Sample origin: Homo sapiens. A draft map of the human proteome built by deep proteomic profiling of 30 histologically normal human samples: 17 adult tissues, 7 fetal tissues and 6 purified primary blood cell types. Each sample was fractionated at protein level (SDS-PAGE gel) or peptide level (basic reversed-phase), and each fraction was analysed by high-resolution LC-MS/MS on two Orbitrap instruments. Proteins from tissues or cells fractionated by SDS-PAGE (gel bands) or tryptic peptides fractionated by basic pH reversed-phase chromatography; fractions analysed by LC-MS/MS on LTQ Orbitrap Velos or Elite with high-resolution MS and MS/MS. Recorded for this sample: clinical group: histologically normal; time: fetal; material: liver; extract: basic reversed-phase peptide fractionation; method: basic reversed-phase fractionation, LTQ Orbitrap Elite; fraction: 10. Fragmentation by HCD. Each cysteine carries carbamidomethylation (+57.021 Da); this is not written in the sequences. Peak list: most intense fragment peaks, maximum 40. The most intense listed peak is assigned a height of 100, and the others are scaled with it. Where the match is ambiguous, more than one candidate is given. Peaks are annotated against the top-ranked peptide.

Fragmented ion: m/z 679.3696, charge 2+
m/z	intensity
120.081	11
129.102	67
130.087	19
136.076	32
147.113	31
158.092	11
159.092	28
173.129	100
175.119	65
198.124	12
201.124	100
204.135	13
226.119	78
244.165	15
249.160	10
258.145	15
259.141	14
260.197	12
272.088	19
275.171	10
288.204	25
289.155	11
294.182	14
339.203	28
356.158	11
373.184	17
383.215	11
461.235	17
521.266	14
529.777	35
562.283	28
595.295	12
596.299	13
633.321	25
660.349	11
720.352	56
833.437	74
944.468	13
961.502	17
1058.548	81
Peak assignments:
129.102: y1-H2O
130.087: y1-NH3
147.113: y1
173.129: a2
198.124: PQ-CO internal
201.124: b2
226.119: PQ internal
258.145: y2-NH3
275.171: y2
339.203: PQL internal
461.235: y4
521.266: y10-NH3²⁺
529.777: y10²⁺
562.283: y5
633.321: y6
720.352: y7
833.437: y8
944.468: y9-NH3
961.502: y9
1058.548: y10
Likeliest peptide: SLVPQLSATGEQK
Confidence: 0.99
Next best: nothing close
Modifications: none | Theoretical neutral mass: 1356.7249 Da | Mass error: -0.2 ppm | Bond coverage: 10 of 12 | Species: Homo sapiens | Measured neutral mass: 1356.725 Da | Order taken from the database: S1-L2, G10-E11